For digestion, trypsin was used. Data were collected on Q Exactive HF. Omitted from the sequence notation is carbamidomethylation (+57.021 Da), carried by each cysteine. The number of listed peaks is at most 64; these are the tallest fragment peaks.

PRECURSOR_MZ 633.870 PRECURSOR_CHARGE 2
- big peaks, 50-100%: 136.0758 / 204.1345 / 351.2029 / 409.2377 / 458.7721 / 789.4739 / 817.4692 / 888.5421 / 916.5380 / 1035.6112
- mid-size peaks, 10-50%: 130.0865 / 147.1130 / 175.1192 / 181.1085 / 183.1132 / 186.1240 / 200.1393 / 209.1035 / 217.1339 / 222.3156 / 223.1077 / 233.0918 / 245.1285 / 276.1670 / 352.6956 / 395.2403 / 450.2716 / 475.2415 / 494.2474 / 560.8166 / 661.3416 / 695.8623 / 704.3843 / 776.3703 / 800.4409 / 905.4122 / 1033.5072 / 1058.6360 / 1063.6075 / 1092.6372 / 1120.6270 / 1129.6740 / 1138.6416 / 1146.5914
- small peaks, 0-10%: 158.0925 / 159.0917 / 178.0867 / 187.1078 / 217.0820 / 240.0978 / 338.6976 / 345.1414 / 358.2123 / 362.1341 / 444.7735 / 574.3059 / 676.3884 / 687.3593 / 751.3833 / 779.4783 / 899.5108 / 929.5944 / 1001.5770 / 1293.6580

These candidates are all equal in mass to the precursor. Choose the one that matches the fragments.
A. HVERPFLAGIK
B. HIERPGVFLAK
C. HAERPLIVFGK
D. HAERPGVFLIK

HAERPLIVFGK (C). b and y ions that find a matching peak: 4 for A, 4 for B, 18 for C and 8 for D.

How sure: 99%
Fragment ions: [(130.0865, "y1-NH3"), (147.1130, "y1"), (181.1085, "a2"), (186.1240, "y2-H2O"), (187.1078, "y2-NH3"), (204.1345, "y2"), (209.1035, "b2"), (351.2029, "y3"), (352.6956, "b6^2+"), (409.2377, "b7^2+"), (450.2716, "y4"), (458.7721, "b8^2+"), (494.2474, "b4"), (560.8166, "b10^2+"), (676.3884, "a6"), (687.3593, "b6-NH3"), (704.3843, "b6"), (789.4739, "a7"), (800.4409, "b7-NH3"), (817.4692, "b7"), (888.5421, "a8"), (899.5108, "b8-NH3"), (916.5380, "b8"), (929.5944, "y8"), (1035.6112, "a9"), (1058.6360, "y9"), (1063.6075, "b9"), (1092.6372, "a10"), (1120.6270, "b10"), (1129.6740, "y10")]